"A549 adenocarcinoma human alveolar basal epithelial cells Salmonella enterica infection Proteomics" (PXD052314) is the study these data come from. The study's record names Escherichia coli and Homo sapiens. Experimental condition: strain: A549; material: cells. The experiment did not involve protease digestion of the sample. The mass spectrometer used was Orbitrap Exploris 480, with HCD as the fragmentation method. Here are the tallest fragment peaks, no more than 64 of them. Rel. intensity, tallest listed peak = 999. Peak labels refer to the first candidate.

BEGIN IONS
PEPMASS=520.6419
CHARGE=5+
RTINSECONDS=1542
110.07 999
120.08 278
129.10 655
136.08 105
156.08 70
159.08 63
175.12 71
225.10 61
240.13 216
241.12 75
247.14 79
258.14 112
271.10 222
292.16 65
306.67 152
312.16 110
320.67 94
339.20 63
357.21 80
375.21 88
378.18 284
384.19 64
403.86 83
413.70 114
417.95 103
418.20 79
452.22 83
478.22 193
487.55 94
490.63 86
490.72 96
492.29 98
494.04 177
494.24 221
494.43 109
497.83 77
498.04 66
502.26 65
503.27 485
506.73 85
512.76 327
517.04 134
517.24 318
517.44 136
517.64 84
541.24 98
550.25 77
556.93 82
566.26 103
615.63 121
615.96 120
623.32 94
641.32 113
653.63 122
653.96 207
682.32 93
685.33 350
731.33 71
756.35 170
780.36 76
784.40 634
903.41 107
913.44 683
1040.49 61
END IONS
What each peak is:
110.07: imm(H)
120.08: imm(F)
225.10: int(SH)
271.10: y2
312.16: b6-NH3++
320.67: b6++
375.21: b3
378.18: b7++
384.19: y3
413.70: b8++
452.22: y7++
478.22: b9++
487.55: b14+++
503.27: b5
506.73: b10++
517.04: parent-H2O^5
517.24: parent-NH3^5
517.44: parent-NH3^5 isotope
517.64: parent-NH3^5 2nd isotope
541.24: b11-H2O++
550.25: b11++
566.26: b16+++
641.32: y5
653.63: b18+++
653.96: y17+++
682.32: y11++
756.35: y6
780.36: b15++
903.41: y7
1040.49: y8
Proposed peptides:
- RFAAGHDAEGSHSHVHFDEKLHD: 99%
PTMs: none
Molecular formula: C112H159N37O36
Monoisotopic mass: 2598.1748 Da
Error: -0.7 ppm
Source protein: Adipose-secreted signaling protein (ADISSP, Q9GZN8)
Species: Homo sapiens
Stretches of unproven order: R1-A3, A4-G5, S13-H14, E19-K20, H22-D23
Likely co-fragmented peptide: KEVYFAER, 2+, precursor 521.27. Ions: y1 175.12, b2 258.14, b3 357.21, y5 685.33, y6 784.40, y7 913.44